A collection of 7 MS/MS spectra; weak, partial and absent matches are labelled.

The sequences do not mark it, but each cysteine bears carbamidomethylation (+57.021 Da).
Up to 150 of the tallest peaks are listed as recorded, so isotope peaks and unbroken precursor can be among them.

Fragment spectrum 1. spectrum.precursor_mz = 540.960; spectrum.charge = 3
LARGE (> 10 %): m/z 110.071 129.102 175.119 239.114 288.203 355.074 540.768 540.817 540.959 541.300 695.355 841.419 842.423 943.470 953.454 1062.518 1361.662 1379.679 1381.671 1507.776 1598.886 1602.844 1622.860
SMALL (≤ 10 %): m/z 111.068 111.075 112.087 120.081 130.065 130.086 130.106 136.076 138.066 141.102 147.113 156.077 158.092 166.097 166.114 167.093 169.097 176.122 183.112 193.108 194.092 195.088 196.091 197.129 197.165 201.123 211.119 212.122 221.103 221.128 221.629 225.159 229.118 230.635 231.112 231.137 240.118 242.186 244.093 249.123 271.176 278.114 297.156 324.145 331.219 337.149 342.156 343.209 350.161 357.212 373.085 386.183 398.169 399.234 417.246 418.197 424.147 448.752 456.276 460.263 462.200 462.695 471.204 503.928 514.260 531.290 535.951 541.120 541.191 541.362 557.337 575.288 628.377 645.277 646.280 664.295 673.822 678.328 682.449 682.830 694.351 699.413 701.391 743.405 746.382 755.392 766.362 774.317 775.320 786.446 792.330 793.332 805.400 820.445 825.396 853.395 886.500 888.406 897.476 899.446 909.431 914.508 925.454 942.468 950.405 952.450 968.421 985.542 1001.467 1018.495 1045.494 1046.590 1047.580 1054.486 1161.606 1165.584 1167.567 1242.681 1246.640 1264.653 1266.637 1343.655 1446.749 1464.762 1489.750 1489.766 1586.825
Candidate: LKDVLLQVDDERR, carrying a sodium ion in place of a proton (+21.982 Da) at an undetermined site - possible, 40%
Interpreted peaks: R-NH3 immonium 112.087, y1-NH3 158.092, y2++ 166.114, y1 175.119, y1 isotope 176.122, b2-NH3 225.159, y3++ 230.635, y3++ isotope 231.137, b2 242.186, y2 331.219, b3 357.212, b4 456.276, y3 460.263, precursor+++ 540.959, y4 575.288, b6 682.449, b9 1046.590, b10 1161.606, y9 1165.584, y10-H2O 1246.640, y10 1264.653, y11-H2O 1361.662, y11 1379.679, b12 1446.749, y12-H2O 1489.766, y12 1507.776

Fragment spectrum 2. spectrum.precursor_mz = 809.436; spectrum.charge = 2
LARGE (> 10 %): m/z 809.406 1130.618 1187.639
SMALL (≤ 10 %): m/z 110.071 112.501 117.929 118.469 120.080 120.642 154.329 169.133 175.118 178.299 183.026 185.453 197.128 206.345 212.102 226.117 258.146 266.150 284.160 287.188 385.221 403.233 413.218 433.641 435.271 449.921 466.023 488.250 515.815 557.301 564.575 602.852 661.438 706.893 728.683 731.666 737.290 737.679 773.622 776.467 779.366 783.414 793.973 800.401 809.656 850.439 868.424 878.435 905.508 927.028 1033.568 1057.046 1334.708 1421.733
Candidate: [Delta:H(2)C(2)]-IGSFGPQEDLLFLR - probable, 85%
PTMs: an acetaldehyde adduct on the N-terminus | Theoretical neutral mass: 1616.8562 Da | Share of listed intensity explained: 44% | Bonds covered: 10 of 13 | Order not shown by the fragments: I1-G2, F12-L13
Interpreted peaks: F immonium 120.080, a2 169.133, y1 175.118, b2 197.128, int PQ 226.117, b3-H2O 266.150, b3 284.160, b4-H2O 413.218, y3 435.271, b5 488.250, y9-NH3++ 557.301, y5 661.438, y6 776.467, y7 905.508, y8 1033.568, y9 1130.618, y10 1187.639, y11 1334.708, y12 1421.733

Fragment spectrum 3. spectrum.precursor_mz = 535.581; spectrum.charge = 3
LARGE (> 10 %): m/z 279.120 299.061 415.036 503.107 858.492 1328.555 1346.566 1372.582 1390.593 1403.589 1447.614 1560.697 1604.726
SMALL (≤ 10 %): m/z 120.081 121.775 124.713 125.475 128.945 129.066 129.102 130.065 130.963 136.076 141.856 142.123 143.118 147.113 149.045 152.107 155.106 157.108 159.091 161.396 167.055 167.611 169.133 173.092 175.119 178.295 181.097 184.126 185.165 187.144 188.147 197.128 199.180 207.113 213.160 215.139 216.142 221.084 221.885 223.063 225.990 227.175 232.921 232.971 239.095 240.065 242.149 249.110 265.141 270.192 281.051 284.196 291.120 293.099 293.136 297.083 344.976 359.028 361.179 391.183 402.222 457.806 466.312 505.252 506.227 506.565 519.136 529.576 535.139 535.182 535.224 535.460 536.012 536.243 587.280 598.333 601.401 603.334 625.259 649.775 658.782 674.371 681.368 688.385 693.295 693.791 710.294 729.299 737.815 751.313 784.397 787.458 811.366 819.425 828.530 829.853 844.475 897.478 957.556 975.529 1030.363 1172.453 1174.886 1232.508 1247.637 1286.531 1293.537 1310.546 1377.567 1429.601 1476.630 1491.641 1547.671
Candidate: not identified

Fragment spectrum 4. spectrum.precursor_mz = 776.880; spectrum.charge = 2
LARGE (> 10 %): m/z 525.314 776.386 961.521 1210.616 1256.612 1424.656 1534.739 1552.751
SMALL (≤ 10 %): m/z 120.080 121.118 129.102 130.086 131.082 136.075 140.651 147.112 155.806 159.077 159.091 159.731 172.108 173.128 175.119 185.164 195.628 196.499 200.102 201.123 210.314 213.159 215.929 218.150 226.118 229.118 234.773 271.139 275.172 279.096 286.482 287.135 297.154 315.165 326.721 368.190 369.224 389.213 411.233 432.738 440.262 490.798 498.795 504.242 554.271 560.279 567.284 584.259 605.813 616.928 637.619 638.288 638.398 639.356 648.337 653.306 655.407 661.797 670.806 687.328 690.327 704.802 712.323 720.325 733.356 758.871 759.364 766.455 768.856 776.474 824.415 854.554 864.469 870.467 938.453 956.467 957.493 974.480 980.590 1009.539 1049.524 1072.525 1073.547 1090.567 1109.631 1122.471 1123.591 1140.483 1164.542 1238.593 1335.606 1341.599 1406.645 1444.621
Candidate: LVSIGAEEIVDGNAK with a calcium ion in place of two protons (+37.947 Da) (unlocalised) - possible, 40%
Interpreted peaks: y1-H2O 129.102, y1-NH3 130.086, y1 147.112, a2 185.164, y2-NH3 201.123, b2 213.159, y2 218.150, y3-NH3 315.165, y4 389.213, y5 504.242, y13-H2O++ 661.797, y13++ 670.806, b10 1049.524, y11-H2O 1122.471, y11 1140.483, b11 1164.542, b13 1335.606, b14 1406.645, precursor 1552.751

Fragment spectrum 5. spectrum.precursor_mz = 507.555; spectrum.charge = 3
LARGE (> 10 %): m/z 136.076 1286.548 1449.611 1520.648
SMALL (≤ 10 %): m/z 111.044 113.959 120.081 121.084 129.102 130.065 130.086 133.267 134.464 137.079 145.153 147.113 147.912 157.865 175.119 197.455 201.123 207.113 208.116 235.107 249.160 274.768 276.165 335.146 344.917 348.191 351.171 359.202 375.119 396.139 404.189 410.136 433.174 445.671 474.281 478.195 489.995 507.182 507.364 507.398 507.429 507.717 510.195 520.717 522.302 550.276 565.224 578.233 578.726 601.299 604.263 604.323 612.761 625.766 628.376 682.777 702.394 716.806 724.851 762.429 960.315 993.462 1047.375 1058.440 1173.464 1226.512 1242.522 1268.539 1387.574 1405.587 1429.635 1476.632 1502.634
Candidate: AYLDGTCVEWLR, carrying a calcium ion in place of two protons (+37.947 Da) at an undetermined site - possible, 40%
Interpreted peaks: Y immonium 136.076, Y immonium isotope 137.079, y1 175.119, a2 207.113, a2 isotope 208.116, b2 235.107, b3 348.191, y3 474.281, y9-H2O++ 578.233, y9-NH3++ 578.726, y5 702.394, b9 1047.375, y9 1173.464, y10-H2O 1268.539, y10 1286.548, y11 1449.611, precursor 1520.648

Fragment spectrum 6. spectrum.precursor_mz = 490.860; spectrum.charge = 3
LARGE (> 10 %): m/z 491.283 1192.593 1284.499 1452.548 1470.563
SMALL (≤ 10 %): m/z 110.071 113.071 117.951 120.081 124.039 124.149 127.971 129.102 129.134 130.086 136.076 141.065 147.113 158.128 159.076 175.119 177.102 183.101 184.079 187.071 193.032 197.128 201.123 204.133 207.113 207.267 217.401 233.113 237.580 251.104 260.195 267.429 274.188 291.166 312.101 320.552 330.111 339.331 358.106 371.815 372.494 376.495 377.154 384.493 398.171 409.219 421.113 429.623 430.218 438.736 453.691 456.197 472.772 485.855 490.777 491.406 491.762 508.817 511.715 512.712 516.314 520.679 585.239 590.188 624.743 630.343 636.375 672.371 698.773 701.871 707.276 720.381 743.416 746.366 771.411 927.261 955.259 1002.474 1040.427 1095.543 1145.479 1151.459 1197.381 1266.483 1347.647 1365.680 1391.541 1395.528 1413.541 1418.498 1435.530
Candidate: GEDEEENNLEVR plus a calcium ion in place of two protons (+37.947 Da), site not determined - probable, 90%
Interpreted peaks: a2 159.076, y1 175.119, b2 187.071, y2 274.188, y7++ 456.197, y8-H2O++ 511.715, y4 516.314, y9++ 585.239, y11++ 707.276, a8 927.261, b8 955.259, y8 1040.427, y9-H2O 1151.459, b10 1197.381, y10-H2O 1266.483, y10 1284.499, y11-H2O 1395.528, y11 1413.541, precursor 1470.563

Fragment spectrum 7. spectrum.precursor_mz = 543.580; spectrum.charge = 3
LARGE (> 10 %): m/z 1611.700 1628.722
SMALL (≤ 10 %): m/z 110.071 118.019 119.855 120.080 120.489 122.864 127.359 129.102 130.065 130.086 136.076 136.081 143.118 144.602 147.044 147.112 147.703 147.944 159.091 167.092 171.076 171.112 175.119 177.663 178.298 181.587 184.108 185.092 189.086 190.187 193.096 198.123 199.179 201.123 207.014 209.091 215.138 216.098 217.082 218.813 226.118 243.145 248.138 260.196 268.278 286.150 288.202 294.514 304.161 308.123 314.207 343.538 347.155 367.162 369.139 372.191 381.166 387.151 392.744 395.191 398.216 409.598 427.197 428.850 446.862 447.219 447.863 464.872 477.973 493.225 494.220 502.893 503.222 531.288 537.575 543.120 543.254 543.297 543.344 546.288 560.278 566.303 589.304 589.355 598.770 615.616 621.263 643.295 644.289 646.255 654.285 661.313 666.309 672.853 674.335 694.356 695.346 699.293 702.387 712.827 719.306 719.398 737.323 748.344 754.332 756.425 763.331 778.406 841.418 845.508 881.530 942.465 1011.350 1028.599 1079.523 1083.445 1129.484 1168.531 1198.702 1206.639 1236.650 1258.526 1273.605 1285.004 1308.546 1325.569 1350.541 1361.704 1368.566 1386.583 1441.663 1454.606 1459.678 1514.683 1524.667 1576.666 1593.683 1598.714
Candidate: NKQEVMISDLEER plus a calcium ion in place of two protons (+37.947 Da), site not determined - possible, 40%
Interpreted peaks: y1 175.119, b2-NH3 226.118, b2 243.145, y2-H2O 286.150, y2 304.161, precursor-H2O+++ 537.575, y4 546.288, b10++ 598.770, y5-NH3 644.289, b11-H2O++ 654.285, y5 661.313, y6 748.344, b9 1083.445, y10 1258.526, b11-NH3 1308.546, b11 1325.569, y11-H2O 1368.566, y11 1386.583, b12 1454.606, y12 1514.683, precursor 1628.722

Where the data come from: The sample under study is from Homo sapiens. Proteins were proteolysed with trypsin. The instrument used was Orbitrap Fusion Lumos. The software merged each recognised isotope cluster into one peak at charge 1.